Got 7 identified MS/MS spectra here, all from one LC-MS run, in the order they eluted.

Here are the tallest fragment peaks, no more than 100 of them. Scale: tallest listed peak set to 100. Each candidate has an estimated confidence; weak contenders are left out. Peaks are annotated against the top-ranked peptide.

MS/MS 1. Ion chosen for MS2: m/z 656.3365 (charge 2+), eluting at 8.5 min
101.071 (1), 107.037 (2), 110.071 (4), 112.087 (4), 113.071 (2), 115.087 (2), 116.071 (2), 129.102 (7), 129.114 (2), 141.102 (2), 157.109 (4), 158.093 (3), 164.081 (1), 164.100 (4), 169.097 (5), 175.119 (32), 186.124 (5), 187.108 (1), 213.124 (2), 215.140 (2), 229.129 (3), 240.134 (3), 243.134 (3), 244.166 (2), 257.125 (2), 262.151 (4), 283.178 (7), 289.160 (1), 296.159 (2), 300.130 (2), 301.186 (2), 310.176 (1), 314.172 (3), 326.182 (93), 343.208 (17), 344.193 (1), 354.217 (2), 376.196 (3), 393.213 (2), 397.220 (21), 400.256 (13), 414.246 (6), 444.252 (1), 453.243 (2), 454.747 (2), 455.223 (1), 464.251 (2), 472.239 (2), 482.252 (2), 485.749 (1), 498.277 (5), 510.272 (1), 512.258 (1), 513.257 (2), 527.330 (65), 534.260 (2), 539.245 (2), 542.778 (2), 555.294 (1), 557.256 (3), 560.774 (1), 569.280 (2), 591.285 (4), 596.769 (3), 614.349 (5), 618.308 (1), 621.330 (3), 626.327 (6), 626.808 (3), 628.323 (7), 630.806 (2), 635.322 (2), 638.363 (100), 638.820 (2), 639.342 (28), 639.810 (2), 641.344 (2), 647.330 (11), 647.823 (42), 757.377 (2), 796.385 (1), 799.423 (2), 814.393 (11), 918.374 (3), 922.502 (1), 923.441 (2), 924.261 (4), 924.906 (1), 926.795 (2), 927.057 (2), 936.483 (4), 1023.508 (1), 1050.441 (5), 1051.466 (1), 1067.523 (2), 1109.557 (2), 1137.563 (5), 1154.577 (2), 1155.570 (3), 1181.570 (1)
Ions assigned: 110.071 imm. H, 112.087 imm. R-17, 129.114 imm. R, 157.109 y(1)-18, 158.093 y(1)-17, 175.119 y(1), 289.160 y(2), 376.196 y(3), 485.749 y(8)(2+), 498.277 b(4), 512.258 b(9)(2+), 513.257 y(4), 534.260 y(9)-17(2+), 542.778 y(9)(2+), 555.294 b(5), 560.774 b(10)-17(2+), 569.280 b(10)(2+), 591.285 y(10)-17(2+), 635.322 b(6)-17, 647.330 prec-18(2+), 647.823 prec-17(2+), 757.377 y(6), 796.385 y(7)-18, 799.423 b(7), 814.393 y(7), 936.483 b(8), 1023.508 b(9), 1067.523 y(9)-17, 1109.557 a(10), 1137.563 b(10), 1181.570 y(10)-17
ID: INNRGPFHSNR
Reliability: near certain
Mods: none
Formula: C55H86N22O16
Explained intensity: 24%
Bond coverage: 8 of 10
Source protein: Probable endolytic peptidoglycan transglycosylase RlpA (rlpA, B2UQM0)
Precursor neutral mass: 1310.658 Da

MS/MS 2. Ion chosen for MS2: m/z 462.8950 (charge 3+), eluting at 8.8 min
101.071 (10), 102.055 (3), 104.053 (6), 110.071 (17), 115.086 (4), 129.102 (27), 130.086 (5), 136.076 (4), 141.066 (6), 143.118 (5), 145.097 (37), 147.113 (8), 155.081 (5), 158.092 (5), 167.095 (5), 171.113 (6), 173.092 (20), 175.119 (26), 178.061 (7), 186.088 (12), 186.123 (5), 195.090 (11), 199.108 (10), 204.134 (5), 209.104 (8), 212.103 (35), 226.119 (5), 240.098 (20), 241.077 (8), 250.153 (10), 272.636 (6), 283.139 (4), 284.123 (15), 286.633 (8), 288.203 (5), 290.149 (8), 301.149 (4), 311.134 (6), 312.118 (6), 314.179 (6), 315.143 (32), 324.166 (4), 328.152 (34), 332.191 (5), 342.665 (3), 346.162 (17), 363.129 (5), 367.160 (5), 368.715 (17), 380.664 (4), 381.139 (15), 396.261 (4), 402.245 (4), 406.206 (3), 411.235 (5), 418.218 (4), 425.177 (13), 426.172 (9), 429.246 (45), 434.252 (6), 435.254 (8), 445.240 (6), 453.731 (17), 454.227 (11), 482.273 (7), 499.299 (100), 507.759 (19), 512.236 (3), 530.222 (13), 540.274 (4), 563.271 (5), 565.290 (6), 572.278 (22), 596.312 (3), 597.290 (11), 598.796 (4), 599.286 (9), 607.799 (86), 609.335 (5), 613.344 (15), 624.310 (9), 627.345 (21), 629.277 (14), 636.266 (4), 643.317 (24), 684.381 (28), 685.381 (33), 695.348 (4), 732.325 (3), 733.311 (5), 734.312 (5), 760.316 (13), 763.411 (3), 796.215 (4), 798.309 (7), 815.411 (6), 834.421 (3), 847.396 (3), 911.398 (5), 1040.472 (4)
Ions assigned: 102.055 imm. E, 104.053 imm. M, 110.071 imm. H, 129.102 y(1)-18, 130.086 y(1)-17, 147.113 y(1), 186.088 int GAG, 186.123 y(2)-18, 204.134 y(2), 209.104 b(2), 226.119 int PGA, 283.139 int PGAG, 284.123 int PEG, 286.633 b(5)(2+), 314.179 y(7)(2+), 315.143 b(6)(2+), 328.152 b(3)-18, 332.191 y(4), 346.162 b(3), 380.664 b(7)(2+), 429.246 y(5), 609.335 y(7)-18, 627.345 y(7), 629.277 b(6), 732.325 a(7), 760.316 b(7), 815.411 y(9)
ID: HAHPEGMPTPGAGK
Reliability: very likely
Mods: none
Formula: C59H91N19O18S
Explained intensity: 28%
Bond coverage: 9 of 13
Source protein: non-specific serine/threonine protein kinase (Amuc_0080, B2ULD6)
Precursor neutral mass: 1385.663 Da

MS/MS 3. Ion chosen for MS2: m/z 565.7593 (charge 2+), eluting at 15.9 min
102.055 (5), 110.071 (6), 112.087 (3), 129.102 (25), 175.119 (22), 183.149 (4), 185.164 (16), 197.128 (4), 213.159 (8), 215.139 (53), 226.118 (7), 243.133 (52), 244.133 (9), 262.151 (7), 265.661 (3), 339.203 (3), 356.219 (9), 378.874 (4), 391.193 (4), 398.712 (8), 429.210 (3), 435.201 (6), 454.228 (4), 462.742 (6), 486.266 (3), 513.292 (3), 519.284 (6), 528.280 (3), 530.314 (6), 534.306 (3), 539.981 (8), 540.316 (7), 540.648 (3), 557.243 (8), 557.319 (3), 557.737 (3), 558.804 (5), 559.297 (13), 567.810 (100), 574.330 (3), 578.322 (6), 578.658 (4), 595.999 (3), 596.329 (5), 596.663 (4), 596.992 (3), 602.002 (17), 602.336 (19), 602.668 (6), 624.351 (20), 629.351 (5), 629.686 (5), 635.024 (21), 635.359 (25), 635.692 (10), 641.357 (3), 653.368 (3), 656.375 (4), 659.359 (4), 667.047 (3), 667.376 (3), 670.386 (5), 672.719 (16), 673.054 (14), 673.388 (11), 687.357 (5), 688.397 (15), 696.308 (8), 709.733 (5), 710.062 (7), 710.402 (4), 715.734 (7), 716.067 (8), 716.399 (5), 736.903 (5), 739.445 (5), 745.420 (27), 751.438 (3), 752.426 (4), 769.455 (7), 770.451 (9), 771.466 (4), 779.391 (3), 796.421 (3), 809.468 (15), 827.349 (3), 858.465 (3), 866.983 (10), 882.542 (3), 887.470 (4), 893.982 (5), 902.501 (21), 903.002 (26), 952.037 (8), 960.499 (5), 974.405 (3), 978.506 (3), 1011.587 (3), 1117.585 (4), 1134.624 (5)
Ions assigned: 102.055 imm. E, 112.087 imm. R-17, 175.119 y(1), 435.201 y(3), 557.243 prec-17(2+), 696.308 b(5), 827.349 b(6), 974.405 y(7)
ID: RFNYDMER
Reliability: very likely
Mods: none
Formula: C48H71N15O15S
Explained intensity: 6%
Bond coverage: 4 of 7
Precursor neutral mass: 1129.504 Da
Likely co-fragmented peptide: LEIVADKNKIPLQHEAAGRR, charge 4, m/z 565.32; its peaks: 243.133 b(2), 356.219 b(3), 530.314 y(5), 659.359 y(6), 796.421 y(7), 1011.587 b(9)

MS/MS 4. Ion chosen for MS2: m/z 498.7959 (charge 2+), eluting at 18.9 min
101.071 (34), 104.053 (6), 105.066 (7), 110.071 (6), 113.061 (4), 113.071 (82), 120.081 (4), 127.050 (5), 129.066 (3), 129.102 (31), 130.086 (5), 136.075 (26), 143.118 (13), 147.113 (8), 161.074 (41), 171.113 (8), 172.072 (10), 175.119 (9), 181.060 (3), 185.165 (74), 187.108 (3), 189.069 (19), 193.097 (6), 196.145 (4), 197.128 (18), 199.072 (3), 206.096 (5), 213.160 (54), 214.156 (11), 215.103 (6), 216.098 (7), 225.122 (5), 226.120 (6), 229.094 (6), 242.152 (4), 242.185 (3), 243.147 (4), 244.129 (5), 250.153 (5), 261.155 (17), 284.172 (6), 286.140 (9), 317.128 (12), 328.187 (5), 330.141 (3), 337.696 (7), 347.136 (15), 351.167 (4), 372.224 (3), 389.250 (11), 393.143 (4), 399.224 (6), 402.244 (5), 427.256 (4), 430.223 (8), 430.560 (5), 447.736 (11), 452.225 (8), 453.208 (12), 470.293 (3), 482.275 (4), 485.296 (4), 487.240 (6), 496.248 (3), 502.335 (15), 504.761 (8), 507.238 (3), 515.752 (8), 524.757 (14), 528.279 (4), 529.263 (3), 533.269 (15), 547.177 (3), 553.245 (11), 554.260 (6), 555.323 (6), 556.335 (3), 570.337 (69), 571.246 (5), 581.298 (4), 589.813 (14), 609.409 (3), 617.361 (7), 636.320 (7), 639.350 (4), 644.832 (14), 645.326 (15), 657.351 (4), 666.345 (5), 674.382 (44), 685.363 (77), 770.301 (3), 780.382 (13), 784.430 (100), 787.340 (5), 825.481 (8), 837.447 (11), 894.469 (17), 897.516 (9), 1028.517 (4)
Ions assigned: 175.119 y(1), 185.165 a(2), 213.160 b(2), 226.120 int APG, 250.153 y(5)(2+), 286.140 int VDA, 328.187 int LVD, 399.224 int LVDA, 402.244 y(4), 427.256 b(4), 482.275 y(5)-17, 570.337 y(6), 685.363 y(7), 784.430 y(8), 897.516 y(9)
ID: VLVDAPGVAR
Reliability: near certain
Mods: none
Formula: C44H77N13O13
Explained intensity: 34%
Bond coverage: 7 of 9
Source protein: Ribosomal protein uS12 methylthiotransferase RimO (rimO, B2ULZ9)
Precursor neutral mass: 995.577 Da
Likely co-fragmented peptide: GMQLGNGYGDLKNK, charge 3, m/z 498.92; its peaks: 147.113 y(1), 189.069 b(2), 261.155 y(2), 317.128 b(3), 389.250 y(3), 502.335 y(4), 617.361 y(5), 674.382 y(6), 837.447 y(7), 894.469 y(8)

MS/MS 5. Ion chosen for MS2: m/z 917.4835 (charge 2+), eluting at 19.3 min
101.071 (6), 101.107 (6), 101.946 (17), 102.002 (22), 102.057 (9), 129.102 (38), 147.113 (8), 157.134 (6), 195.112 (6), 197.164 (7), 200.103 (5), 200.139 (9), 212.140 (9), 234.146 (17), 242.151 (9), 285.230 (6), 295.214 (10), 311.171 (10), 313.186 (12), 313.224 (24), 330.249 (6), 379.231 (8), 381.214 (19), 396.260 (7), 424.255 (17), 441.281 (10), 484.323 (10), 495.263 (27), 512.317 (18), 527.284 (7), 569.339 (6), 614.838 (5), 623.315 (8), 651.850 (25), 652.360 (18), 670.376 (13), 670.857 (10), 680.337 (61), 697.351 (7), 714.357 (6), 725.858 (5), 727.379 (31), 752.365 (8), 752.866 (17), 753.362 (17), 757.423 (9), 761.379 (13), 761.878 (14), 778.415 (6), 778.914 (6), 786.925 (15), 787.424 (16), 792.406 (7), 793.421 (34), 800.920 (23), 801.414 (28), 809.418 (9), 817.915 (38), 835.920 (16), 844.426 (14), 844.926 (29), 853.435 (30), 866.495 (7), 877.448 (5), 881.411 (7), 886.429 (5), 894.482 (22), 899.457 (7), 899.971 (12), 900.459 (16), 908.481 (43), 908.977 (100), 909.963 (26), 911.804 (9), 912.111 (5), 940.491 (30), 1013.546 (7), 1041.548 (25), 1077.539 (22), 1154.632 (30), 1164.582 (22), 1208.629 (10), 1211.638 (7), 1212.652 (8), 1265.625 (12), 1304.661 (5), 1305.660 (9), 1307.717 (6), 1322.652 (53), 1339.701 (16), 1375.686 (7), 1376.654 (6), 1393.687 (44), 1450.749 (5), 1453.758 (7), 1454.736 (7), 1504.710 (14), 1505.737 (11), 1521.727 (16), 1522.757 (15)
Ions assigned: 101.071 imm. Q, 101.107 a(1), 129.102 y(1)-18, 147.113 y(1), 200.103 int QA, 200.139 b(2), 234.146 y(2), 242.151 int IQ, 285.230 a(3), 295.214 b(3)-18, 313.186 int AIQ, 313.224 b(3), 381.214 y(3), 424.255 b(4)-17, 441.281 b(4), 484.323 a(5), 495.263 y(4), 512.317 b(5), 569.339 b(6), 623.315 y(5), 670.376 b(7), 680.337 y(6), 697.351 y(13)(2+), 727.379 b(14)(2+), 752.365 y(14)-18(2+), 752.866 y(14)-17(2+), 753.362 y(14)-17(2+) M+1, 757.423 b(8), 761.379 y(14)(2+), 761.878 y(14)(2+) M+1, 792.406 b(15)-17(2+), 793.421 y(7), 800.920 b(15)(2+), 809.418 y(15)-17(2+), 817.915 y(15)(2+), 835.920 b(16)-17(2+), 844.426 b(16)(2+), 844.926 y(16)-17(2+), 853.435 y(16)(2+), 877.448 b(9)-17, 894.482 b(9), 908.481 prec-18(2+), 908.977 prec-17(2+), 940.491 y(8), 1041.548 b(10), 1077.539 y(9), 1154.632 b(11), 1164.582 y(10), 1211.638 b(12), 1212.652 b(12) M+1, 1265.625 y(11), 1304.661 y(12)-18, 1322.652 y(12), 1339.701 b(13), 1375.686 y(13)-18, 1376.654 y(13)-17, 1393.687 y(13), 1453.758 b(14), 1504.710 y(14)-17, 1521.727 y(14)
ID: KAIQAGTSHFLGQNFSK
Reliability: near certain
Mods: none
Formula: C82H128N24O24
Explained intensity: 73%
Bond coverage: 16 of 16
Source protein: Proline--tRNA ligase (proS, B2UL92)
Precursor neutral mass: 1832.952 Da

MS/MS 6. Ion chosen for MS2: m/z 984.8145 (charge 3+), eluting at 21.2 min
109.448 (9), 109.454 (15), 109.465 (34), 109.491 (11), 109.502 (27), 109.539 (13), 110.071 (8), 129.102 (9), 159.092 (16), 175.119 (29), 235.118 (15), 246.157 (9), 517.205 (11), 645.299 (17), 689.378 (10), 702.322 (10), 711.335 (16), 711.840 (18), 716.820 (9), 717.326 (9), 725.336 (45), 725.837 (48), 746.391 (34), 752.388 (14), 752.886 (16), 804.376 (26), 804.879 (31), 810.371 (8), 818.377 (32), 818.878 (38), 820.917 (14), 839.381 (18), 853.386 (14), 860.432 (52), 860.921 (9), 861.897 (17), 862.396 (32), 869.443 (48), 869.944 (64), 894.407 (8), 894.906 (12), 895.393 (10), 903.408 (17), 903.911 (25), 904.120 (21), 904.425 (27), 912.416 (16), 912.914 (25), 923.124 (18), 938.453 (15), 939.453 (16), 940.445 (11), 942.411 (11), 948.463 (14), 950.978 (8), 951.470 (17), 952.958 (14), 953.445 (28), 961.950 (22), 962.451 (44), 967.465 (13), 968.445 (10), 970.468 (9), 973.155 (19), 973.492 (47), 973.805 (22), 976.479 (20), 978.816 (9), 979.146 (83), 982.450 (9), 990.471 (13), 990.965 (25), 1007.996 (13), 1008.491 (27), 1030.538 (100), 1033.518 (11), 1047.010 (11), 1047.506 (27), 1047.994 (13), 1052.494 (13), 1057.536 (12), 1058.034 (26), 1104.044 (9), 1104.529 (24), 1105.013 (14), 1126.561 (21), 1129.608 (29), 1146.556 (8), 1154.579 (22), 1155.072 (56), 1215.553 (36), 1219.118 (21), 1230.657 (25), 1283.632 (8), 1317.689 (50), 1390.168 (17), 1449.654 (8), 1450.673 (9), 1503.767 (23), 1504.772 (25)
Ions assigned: 110.071 imm. H, 159.092 imm. W, 175.119 y(1), 235.118 int PH, 517.205 b(5), 645.299 b(6), 689.378 y(8), 702.322 b(7), 716.820 b(13)-17(2+), 717.326 b(13)-17(2+) M+1, 725.336 b(13)(2+), 725.837 b(13)(2+) M+1, 746.391 y(9), 752.388 y(16)(2+), 752.886 y(16)(2+) M+1, 818.377 b(14)(2+), 818.878 b(14)(2+) M+1, 820.917 y(17)(2+), 839.381 b(8), 853.386 b(15)-17(2+), 860.432 y(10), 861.897 b(15)(2+), 862.396 b(15)(2+) M+1, 869.443 y(18)(2+), 869.944 y(18)(2+) M+1, 903.408 b(16)-18(2+), 903.911 b(16)-17(2+), 912.416 b(16)(2+), 912.914 b(16)(2+) M+1, 938.453 b(9), 939.453 b(9) M+1, 950.978 y(19)(2+), 953.445 b(17)-17(2+), 961.950 b(17)(2+), 962.451 b(17)(2+) M+1, 978.816 prec-18(3+), 979.146 prec-17(3+), 990.471 b(18)(2+), 990.965 b(18)(2+) M+1, 1007.996 y(20)(2+), 1008.491 y(20)(2+) M+1, 1030.538 y(12), 1047.010 b(19)(2+), 1052.494 b(10), 1057.536 y(21)(2+), 1058.034 y(21)(2+) M+1, 1129.608 y(13), 1154.579 y(23)(2+), 1155.072 y(23)(2+) M+1, 1215.553 b(11), 1230.657 y(14), 1317.689 y(15), 1449.654 b(13), 1503.767 y(16), 1504.772 y(16) M+1
ID: WGGSEKGHVNYPHWSTVGLNGGGGGTGKR
Reliability: near certain
Mods: none
Formula: C129H190N42O39
Explained intensity: 66%
Bond coverage: 18 of 28
Source protein: alpha-L-fucosidase (Amuc_0392, B2UNB9)
Precursor neutral mass: 2951.422 Da

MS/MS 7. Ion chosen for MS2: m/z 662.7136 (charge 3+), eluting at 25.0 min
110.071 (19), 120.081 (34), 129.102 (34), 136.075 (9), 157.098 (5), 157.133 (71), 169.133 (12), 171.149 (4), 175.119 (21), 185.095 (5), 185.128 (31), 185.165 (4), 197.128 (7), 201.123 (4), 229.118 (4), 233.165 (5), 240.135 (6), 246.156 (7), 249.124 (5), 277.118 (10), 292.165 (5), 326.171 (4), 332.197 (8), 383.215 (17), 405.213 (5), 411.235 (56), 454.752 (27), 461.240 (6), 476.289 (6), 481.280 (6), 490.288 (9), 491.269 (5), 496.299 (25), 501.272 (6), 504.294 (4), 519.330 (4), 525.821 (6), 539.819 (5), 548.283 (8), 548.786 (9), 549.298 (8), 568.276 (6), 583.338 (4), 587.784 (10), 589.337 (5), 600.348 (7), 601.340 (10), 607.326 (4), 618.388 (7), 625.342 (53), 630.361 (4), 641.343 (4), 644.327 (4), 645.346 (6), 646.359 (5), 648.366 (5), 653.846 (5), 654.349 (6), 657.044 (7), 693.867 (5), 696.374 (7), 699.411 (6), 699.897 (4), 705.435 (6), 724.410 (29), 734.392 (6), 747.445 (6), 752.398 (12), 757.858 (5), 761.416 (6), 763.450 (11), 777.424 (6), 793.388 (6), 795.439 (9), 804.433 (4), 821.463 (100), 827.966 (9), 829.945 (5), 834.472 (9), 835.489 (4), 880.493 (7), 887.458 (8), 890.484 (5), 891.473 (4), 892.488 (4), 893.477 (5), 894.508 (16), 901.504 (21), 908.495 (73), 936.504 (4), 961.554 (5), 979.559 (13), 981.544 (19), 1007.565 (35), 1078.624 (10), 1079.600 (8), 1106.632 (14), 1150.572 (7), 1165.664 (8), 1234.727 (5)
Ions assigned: 110.071 imm. H, 120.081 imm. F, 136.075 imm. Y, 157.133 a(2), 169.133 int PV-28, 175.119 y(1), 185.128 b(2), 197.128 int PV, 201.123 int VE-28, 229.118 int VE, 246.156 y(2), 249.124 int FE-28, 277.118 int FE, 292.165 int KY, 326.171 int PVE, 332.197 b(3), 383.215 y(3), 405.213 int FEK, 411.235 y(7)(2+), 454.752 y(8)(2+), 461.240 b(4), 481.280 b(8)-18(2+), 490.288 b(8)(2+), 496.299 y(4), 519.330 int KYKV, 539.819 b(9)(2+), 568.276 int FEKY, 583.338 b(10)(2+), 589.337 b(5), 601.340 y(15)(3+), 607.326 y(5)-18, 625.342 y(5), 724.410 y(6), 734.392 b(6)-18, 752.398 b(6), 763.450 y(13)(2+), 804.433 y(7)-17, 821.463 y(7), 827.966 y(14)(2+), 880.493 b(7), 890.484 y(8)-18, 891.473 y(8)-17, 901.504 y(15)(2+), 908.495 y(8), 961.554 b(8)-18, 979.559 b(8), 1007.565 y(9), 1078.624 b(9), 1106.632 y(10), 1165.664 b(10), 1234.727 y(11)
ID: ALFEKYKVVSPVELHAR
Reliability: near certain
Mods: none
Formula: C93H148N24O24
Explained intensity: 72%
Bond coverage: 15 of 16
Source protein: Glutamine synthetase catalytic region (Amuc_1258, B2URJ8)
Precursor neutral mass: 1985.119 Da

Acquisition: Biological source: Akkermansia muciniphila ATCC BAA-835. Sample details: strain: MucT (ATCC BAA-835); material: cells; medium: basal medium; treatment: vehicle control; time: 21 h. Cleavage enzyme: trypsin. Acquired on Orbitrap Exploris 480 with HCD.